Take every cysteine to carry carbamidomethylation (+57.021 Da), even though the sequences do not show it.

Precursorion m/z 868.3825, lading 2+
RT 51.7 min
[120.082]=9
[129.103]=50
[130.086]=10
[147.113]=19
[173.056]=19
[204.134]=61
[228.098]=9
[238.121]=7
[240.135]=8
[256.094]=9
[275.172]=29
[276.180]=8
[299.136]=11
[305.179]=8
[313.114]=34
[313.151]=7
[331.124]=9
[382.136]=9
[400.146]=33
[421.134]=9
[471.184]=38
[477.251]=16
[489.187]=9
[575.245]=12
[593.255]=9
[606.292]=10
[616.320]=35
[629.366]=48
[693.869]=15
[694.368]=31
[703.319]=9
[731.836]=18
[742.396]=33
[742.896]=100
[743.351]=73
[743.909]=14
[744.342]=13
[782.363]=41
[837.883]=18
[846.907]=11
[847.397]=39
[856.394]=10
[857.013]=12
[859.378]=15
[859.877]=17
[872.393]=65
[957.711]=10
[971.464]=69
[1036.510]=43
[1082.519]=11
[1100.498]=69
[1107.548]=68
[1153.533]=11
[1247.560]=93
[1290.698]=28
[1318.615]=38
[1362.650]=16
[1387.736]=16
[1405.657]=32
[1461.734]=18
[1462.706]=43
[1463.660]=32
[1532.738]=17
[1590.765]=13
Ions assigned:
* 120.082 = Imm-F
* 129.103 = y1-H2O
* 130.086 = y1-NH3
* 147.113 = y1
* 173.056 = b1
* 204.134 = y2
* 256.094 = b2-H2O
* 313.114 = b3-H2O
* 331.124 = b3
* 400.146 = b4-H2O
* 471.184 = b5-H2O
* 477.251 = y4
* 489.187 = b5
* 606.292 = y5
* 703.319 = y12++
* 731.836 = y13++
* 743.351 = y6
* 782.363 = y14++
* 859.378 = prec-H2O++
* 859.877 = prec-NH3++
* 872.393 = y7
* 971.464 = y8
* 1100.498 = y9
* 1247.560 = y10
* 1318.615 = y11
* 1405.657 = y12
Best hit: [Carbamyl]-ETGSAFEVEHECLGK [0.99]
Modifications: carbamylation on the N-terminus
Calculated monoisotopic mass: 1734.7519 Da
Explained intensity: 51%
Backbone bonds with an ion: 13 of 14
Protein match: Ski-like protein (SKIL, P12757)
Protein's organism: Homo sapiens
Neutral mass: 1734.750 Da
Order not fixed by the main ion series: C12-L13

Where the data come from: Source species: Homo sapiens. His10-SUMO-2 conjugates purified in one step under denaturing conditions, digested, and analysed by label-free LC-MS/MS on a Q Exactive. Conditions of this sample: strain: U2OS; treatment: hydroxyurea; time: 2 h; extract: His10-SUMO-2 conjugate purification (denaturing). Protein cleavage by trypsin. Fragmentation mode: HCD.